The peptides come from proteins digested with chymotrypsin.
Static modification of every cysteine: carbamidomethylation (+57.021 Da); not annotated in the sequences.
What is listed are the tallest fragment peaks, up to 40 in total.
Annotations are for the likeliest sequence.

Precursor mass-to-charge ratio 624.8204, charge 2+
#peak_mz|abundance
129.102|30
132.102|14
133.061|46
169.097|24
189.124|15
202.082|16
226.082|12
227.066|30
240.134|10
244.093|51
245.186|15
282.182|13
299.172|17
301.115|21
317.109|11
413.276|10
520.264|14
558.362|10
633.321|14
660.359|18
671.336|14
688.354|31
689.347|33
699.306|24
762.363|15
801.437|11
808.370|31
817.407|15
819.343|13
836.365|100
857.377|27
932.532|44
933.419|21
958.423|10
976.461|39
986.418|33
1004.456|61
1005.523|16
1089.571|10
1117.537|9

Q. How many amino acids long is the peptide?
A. Peptide length = 11 residues.

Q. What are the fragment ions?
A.
132.102 y1
202.082 b2
245.186 y2
282.182 internal PAL
317.109 b3
413.276 y4
520.264 internal PERH
688.354 internal PERHPA
699.306 b6
808.370 a7
819.343 b7-NH3
836.365 b7
932.532 y8
933.419 b8
976.461 a9
1004.456 b9
1117.537 b10

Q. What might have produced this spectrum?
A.
#1 SNDPERHPALL (confidence 99%)

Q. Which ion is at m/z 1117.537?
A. m/z 1117.537: b10, the first 10 residues (SNDPERHPAL), charge 1+.

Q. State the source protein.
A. sulfite oxidase (suox-1, Q9XTQ8), residues 170 to 180.

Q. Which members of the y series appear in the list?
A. y1, y2, y4 and y8.